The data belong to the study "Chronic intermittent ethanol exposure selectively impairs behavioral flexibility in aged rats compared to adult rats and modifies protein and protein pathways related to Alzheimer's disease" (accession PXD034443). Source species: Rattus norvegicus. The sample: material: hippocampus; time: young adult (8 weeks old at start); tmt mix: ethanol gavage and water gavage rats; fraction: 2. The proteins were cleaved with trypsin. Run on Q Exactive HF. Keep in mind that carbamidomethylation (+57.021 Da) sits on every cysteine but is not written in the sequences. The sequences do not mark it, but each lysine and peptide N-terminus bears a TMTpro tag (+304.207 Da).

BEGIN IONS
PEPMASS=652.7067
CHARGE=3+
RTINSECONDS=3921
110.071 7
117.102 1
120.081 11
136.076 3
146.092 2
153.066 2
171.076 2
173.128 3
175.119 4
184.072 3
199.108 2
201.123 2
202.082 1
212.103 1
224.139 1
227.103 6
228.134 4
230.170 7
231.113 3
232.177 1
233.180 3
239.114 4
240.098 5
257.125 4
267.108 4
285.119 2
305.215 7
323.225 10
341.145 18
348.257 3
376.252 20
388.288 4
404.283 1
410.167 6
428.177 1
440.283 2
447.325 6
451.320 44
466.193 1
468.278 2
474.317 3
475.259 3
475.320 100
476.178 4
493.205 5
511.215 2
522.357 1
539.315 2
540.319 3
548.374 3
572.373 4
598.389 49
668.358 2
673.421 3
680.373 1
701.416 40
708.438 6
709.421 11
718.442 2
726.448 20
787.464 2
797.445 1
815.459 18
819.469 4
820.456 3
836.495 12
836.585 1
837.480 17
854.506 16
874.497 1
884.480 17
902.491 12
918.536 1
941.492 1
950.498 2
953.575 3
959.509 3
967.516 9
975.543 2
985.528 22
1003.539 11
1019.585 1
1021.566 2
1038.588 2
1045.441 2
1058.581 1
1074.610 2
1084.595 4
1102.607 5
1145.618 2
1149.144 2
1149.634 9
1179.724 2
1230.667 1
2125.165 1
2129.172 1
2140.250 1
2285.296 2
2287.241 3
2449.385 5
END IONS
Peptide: AVPENSTVQQFK
Probability: 99%
Modifications: only the fixed ones
Molecular formula: C75[13C]14H144N18[15N]4O26
Calculated monoisotopic mass: 1955.0973 Da
Cleavages seen: 11 of 11
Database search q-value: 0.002
Protein match: Ubiquilin 2 (Ubqln2, D4AA63)
Protein's organism: Rattus norvegicus
Precursor neutral mass: 1955.098 Da
Termini: one end was not made by the enzyme
Stretches of unproven order: none
Explained peaks:
451.320  y1 +K
598.389  y2 +F
726.448  y3 +Q
854.506  y4 +Q
953.575  y5 +V
376.252  b1 +A
475.320  b2 +V
572.373  b3 +P
701.416  b4 +E
815.459  b5 +N
902.491  b6 +S
1003.539  b7 +T
1102.607  b8 +V
1230.667  b9 +Q
708.438  y3-H2O
709.421  y3-NH3
836.495  y4-H2O
837.480  y4-NH3
797.445  b5-H2O
884.480  b6-H2O
985.528  b7-H2O
1084.595  b8-H2O
348.257  a1
447.325  a2
673.421  a4
787.464  a5
874.497  a6
975.543  a7
1074.610  a8
173.128  internal TV-CO
184.072  internal NS-H2O
199.108  internal PE-CO
201.123  internal TV
202.082  internal NS
227.103  internal PE
228.134  internal VQ
257.125  internal QQ
341.145  internal PEN
428.177  internal PENS
120.081  imm F
305.215  tag ion